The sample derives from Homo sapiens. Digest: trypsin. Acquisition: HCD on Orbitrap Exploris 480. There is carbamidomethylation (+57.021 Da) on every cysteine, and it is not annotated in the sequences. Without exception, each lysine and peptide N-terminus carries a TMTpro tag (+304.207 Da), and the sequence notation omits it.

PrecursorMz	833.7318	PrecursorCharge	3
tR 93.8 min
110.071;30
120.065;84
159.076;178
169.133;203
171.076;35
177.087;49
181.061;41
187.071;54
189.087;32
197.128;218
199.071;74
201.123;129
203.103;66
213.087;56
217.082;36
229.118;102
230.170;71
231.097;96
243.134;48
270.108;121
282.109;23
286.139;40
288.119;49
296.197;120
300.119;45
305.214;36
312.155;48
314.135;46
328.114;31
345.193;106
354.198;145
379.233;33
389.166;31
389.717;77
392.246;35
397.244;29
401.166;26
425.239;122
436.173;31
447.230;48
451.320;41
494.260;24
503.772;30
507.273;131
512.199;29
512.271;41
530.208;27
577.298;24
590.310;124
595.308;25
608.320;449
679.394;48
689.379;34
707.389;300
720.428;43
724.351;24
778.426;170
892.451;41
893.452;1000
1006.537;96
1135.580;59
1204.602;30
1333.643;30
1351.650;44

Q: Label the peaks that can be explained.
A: 120.065 -> y1 +T; 177.087 -> y2 +G; 392.246 -> b1 +S; 507.273 -> b2 +D; 608.320 -> b3 +T; 707.389 -> b4 +V; 778.426 -> b5 +A; 893.452 -> b6 +D; 1006.537 -> b7 +I; 1135.580 -> b8 +E; 1351.650 -> b10 +SE; 159.076 -> y2-18; 288.119 -> y3-18; 389.166 -> y4-18; 590.310 -> b3-18; 689.379 -> b4-18; 1204.602 -> b9-18; 1333.643 -> b10-18; 679.394 -> a4; 169.133 -> int PV-28; 171.076 -> int ST-18; 187.071 -> int AD; 189.087 -> int ST; 197.128 -> int PV; 199.071 -> int DT-18; 201.123 -> int TV; 203.103 -> int TE-28; 213.087 -> int TE-18; 217.082 -> int DT; 229.118 -> int DI; 231.097 -> int TE; 243.134 -> int IE; 286.139 -> int VAD; 296.197 -> int PVV; 314.135 -> int SEP; 425.239 -> int EPVV; 512.271 -> int PVVES; 305.214 -> cleaved tag

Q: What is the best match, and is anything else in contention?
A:
1. SDTVADIESEPVVESTETEGT (prob. 99%)